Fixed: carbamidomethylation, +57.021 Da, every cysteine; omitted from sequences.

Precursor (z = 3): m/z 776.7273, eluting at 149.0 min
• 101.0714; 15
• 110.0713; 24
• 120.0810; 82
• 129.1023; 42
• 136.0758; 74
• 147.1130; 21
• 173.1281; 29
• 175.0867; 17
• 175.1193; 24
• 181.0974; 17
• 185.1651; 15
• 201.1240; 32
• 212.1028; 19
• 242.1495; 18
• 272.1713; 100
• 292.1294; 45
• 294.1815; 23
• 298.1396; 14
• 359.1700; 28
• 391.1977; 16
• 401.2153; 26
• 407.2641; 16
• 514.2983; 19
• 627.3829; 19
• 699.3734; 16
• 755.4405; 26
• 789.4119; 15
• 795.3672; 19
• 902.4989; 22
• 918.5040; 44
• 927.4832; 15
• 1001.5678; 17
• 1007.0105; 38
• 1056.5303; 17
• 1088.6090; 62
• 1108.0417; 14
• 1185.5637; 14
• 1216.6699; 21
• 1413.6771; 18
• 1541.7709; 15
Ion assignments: 147.11 -> y1 +K | 294.18 -> y2 +F | 407.26 -> y3 +L | 699.37 -> y5 +YE | 927.48 -> y7 +DL | 1056.53 -> y8 +E | 1185.56 -> y9 +E | 1413.68 -> y11 +DL | 1541.77 -> y12 +K | 1007.01 -> y16(2+) | 1108.04 -> y18(2+) +SD | 201.12 -> b2 +IS | 129.10 -> y1-H2O | 298.14 -> b3-H2O | 173.13 -> a2 | 359.17 -> int PNF | 120.08 -> Imm-F | 136.08 -> Imm-Y
Putative peptide: ISDPNFIKDLEEDLYELFK - near certain
Mods: none; Formula: C108H162N22O35; Precursor mass error: +1.2 ppm; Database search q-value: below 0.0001; Source protein: Phosphatidylinositol 4-kinase type 2-alpha (Pi4k2a, Q2TBE6); Protein positions: 388-406; Taxon: Mus musculus; Observed mass: 2327.160 Da
Looks chimeric with: YQVLLDGLVLQGLYQLLEPR (3+, m/z 777.44): 175.12 -> y1 | 272.17 -> y2 | 292.13 -> b2 | 391.20 -> b3 | 401.22 -> y3 | 514.30 -> y4 | 627.38 -> y5 | 755.44 -> y6 | 789.41 -> b7 | 902.50 -> b8 | 918.50 -> y7 | 1001.57 -> b9 | 1088.61 -> y9 | 1216.67 -> y10

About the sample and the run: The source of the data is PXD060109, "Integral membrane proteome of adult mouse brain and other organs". The origin of the sample is Mus musculus. Sample conditions: genotype: wild type; material: forebrain; extract: integral membrane fraction (carbonate-extracted); time: adult. Digestion of the proteins employed trypsin.